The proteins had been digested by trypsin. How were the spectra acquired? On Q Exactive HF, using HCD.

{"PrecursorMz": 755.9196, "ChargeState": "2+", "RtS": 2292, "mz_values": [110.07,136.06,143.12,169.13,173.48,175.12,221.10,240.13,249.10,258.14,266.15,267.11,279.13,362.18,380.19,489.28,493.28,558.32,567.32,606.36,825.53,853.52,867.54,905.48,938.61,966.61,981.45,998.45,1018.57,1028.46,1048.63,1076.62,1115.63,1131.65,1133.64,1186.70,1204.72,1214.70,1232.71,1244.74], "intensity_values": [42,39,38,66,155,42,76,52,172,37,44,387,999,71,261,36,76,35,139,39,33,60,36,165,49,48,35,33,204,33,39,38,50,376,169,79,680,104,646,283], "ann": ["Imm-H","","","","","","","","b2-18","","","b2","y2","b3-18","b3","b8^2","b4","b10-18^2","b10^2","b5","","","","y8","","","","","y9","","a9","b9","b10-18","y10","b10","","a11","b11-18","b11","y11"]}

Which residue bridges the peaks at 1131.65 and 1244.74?
With a residue mass of 113.08, leucine or isoleucine (L/I) matches the gap of 113.09.

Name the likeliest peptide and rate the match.
1) EHILLSRQVGVPY (confidence 0.99)

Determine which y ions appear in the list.
y2, y8, y9, y10 and y11.